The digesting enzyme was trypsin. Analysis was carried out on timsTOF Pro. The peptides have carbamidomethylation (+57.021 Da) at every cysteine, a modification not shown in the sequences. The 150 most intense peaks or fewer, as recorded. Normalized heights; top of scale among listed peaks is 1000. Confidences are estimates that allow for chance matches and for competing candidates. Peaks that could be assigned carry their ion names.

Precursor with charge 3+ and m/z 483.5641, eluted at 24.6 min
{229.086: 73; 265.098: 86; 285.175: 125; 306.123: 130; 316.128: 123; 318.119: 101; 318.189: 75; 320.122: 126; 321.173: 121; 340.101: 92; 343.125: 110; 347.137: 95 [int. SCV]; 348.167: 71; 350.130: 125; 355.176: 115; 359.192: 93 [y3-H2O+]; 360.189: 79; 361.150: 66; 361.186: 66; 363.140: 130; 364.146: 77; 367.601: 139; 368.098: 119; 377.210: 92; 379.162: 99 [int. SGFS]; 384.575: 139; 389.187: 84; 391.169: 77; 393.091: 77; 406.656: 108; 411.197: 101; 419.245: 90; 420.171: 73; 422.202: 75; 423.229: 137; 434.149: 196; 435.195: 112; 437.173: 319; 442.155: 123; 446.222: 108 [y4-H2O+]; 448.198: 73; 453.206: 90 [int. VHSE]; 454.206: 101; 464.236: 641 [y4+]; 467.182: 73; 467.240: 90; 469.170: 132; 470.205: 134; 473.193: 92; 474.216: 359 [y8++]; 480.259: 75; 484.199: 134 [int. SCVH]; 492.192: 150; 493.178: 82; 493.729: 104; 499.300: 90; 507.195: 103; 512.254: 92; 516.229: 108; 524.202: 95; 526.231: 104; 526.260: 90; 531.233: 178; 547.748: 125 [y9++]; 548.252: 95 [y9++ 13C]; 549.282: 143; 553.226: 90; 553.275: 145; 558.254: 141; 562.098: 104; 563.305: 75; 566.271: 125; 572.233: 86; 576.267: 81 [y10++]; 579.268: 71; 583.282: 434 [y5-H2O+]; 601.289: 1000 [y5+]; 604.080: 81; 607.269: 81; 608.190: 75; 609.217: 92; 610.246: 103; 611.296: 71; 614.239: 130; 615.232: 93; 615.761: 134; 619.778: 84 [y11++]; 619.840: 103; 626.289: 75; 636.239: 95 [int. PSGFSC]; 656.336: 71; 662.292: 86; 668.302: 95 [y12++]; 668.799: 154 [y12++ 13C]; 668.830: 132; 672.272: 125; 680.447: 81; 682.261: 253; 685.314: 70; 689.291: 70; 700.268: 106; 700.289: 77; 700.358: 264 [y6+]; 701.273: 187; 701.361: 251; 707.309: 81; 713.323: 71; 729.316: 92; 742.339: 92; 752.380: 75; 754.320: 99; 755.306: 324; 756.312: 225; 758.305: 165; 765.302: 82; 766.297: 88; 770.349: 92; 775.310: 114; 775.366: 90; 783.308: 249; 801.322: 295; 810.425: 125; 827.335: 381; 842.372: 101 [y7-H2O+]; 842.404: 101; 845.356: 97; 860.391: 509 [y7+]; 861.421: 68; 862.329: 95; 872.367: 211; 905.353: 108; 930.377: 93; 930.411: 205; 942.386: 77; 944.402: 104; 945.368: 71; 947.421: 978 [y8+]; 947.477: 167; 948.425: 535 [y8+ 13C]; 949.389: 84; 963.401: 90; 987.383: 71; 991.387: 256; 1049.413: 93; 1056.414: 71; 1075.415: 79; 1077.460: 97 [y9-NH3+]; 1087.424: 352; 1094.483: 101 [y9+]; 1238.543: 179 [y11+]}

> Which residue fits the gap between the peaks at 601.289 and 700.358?
A difference of 99.069 is observed; it matches valine (V), residue mass 99.068.

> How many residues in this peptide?
13 amino acid residues.

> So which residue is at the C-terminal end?
Lysine (K)

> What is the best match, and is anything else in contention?
* IPSGFSCVHSETK: very high

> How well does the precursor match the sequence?
The m/z calculates to 483.5661, so the error is -4.2 ppm.

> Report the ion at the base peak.
m/z 601.289 is identified as y5+, representing the last 5 residues (HSETK), charge 1+.

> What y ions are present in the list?
y4, y5, y6, y7, y8, y9, y10, y11 and y12.

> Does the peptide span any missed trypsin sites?
No missed cleavages.